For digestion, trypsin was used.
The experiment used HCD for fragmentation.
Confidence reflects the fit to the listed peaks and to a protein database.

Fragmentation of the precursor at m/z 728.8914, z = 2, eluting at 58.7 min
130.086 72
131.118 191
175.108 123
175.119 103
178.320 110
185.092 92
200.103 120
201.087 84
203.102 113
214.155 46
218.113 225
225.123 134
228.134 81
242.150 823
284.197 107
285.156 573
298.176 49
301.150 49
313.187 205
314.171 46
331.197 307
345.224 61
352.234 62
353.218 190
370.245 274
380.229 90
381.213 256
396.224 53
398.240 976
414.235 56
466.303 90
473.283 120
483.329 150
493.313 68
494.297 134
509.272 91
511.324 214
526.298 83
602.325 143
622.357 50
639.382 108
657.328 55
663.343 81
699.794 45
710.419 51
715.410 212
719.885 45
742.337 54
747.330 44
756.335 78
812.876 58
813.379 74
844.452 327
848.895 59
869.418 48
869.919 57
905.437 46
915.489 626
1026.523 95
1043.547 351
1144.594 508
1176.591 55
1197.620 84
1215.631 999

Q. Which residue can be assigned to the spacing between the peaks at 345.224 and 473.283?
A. They sit 128.059 apart, and that matches glutamine (Q) (residue mass 128.059).

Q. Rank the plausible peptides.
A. LQATQAELEQAVR
Confidence: 0.99

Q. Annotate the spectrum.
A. 175.119: y1, 345.224: y3, 473.283: y4, 602.325: y5, 715.410: y6, 844.452: y7, 915.489: y8, 1043.547: y9, 1144.594: y10, 1215.631: y11, 242.150: b2, 313.187: b3, 414.235: b4, 1026.523: y9-NH3, 1197.620: y11-H2O, 663.343: y12-H2O 2+, 225.123: b2-NH3, 396.224: b4-H2O, 214.155: a2, 719.885: precursor-H2O 2+, 200.103: int. QA, 201.087: int. AE, 301.150: int. QAT, 314.171: int. AEL

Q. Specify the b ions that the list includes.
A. b2, b3 and b4.

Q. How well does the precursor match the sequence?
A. By calculation the m/z is 728.8914, which means an error of +0.1 ppm.

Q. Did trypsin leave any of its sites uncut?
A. No missed cleavages.

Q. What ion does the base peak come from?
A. m/z 1215.631 represents y11, namely the last 11 residues (ATQAELEQAVR), charge 1+.